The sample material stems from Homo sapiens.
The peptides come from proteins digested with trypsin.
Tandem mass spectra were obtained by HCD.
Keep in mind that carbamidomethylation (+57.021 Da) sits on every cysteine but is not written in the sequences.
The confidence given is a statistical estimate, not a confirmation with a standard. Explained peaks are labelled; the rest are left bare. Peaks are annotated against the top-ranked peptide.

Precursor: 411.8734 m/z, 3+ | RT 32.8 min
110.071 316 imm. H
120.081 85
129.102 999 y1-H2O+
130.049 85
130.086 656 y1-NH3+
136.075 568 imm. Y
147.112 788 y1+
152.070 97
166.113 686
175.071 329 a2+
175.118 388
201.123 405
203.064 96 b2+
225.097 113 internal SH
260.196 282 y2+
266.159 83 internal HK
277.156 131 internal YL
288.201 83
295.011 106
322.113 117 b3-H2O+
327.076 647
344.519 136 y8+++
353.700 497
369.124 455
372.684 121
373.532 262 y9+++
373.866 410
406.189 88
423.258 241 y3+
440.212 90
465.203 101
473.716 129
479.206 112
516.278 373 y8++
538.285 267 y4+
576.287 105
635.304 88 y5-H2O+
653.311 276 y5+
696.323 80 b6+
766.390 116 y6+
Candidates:
- DSHKIDN[Deamidated]YLK: near certain
Modified residues: deamidation on N7
Molecular formula: C54H84N14O19
Bond coverage: 8 of 9
From protein: Prolactin (PRL, P01236)
Location: 206-215
Taxon: Homo sapiens
Precursor neutral mass: 1232.598 Da
Order taken from the database: H3-K4